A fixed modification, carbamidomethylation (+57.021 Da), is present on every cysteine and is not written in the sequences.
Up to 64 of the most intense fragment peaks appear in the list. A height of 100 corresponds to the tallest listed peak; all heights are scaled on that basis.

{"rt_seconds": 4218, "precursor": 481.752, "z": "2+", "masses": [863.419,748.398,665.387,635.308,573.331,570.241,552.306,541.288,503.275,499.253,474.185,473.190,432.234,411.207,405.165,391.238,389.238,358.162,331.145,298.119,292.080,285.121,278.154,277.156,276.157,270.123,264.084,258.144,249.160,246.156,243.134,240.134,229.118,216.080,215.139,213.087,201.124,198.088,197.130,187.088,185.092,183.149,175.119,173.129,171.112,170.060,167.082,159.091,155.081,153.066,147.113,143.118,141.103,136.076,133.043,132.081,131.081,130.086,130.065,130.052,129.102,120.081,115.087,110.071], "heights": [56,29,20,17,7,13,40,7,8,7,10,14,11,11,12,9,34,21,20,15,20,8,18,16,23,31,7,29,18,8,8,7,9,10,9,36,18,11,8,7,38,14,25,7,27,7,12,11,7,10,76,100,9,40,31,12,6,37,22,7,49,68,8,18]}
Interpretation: [Gln->pyro-Glu]-QWLYLEK, confident
Mods: cyclisation to pyroglutamate on the N-terminus | Formula: C48H67N9O12 | Theoretical neutral mass: 961.4909 Da | Bond coverage: 5 of 6 | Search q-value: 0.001 | Stretches of unproven order: Q1-W2
Peak assignments: 129.10 [y1-H2O] | 130.09 [y1-NH3] | 136.08 [imm. Y] | 147.11 [y1] | 159.09 [imm. W] | 258.14 [y2-H2O] | 270.12 [a2] | 276.16 [y2] | 298.12 [b2] | 389.24 [y3] | 411.21 [b3] | 552.31 [y4] | 665.39 [y5]

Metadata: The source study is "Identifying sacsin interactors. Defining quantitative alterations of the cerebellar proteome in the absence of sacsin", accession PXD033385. The study covers Homo sapiens and Mus musculus. Recorded for this sample: strain: C57BL/6; material: cerebellum; genotype: wild type; extract: whole tissue lysate (8 M urea); method: Orbitrap Exploris 480. Cleavage enzyme: trypsin. Tandem mass spectra were obtained by HCD.